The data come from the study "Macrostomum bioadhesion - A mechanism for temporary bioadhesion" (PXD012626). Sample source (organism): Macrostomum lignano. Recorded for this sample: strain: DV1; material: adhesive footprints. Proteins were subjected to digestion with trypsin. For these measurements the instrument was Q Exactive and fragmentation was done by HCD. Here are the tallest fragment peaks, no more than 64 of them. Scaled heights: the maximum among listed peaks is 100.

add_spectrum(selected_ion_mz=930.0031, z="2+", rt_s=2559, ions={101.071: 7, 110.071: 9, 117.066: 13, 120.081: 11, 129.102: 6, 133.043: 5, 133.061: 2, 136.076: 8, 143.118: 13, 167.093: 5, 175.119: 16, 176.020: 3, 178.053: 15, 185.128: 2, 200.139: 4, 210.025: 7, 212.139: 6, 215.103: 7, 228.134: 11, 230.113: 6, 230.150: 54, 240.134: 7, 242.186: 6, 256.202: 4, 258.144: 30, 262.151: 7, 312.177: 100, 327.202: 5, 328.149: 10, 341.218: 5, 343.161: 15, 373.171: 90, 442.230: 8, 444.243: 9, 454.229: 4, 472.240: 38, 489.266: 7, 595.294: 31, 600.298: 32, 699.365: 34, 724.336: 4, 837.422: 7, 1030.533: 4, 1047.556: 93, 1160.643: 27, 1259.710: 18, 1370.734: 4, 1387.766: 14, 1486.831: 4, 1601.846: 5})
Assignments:
  175.12 y1
  312.18 y2
  595.29 y5
  724.34 y6
  837.42 y7
  1047.56 y9
  1160.64 y10
  1259.71 y11
  1387.77 y12
  1486.83 y13
  258.14 b2
  373.17 b3
  472.24 b4
  600.30 b5
  699.37 b6
  1030.53 y9-NH3
  1370.73 y12-NH3
  240.13 b2-H2O
  454.23 b4-H2O
  117.07 a1
  230.15 a2
  444.24 a4
  200.14 internal-VQ-CO
  215.10 internal-DV
  228.13 internal-VQ
  327.20 internal-VQV
  341.22 internal-QVL
  343.16 internal-DVQ
  442.23 internal-DVQV
  101.07 immonium Q
  110.07 immonium H
Peptide call: [Carbamidomethyl]-SIDVQVLPLLEPADHR (likely)
Precursor neutral mass: 1857.992 Da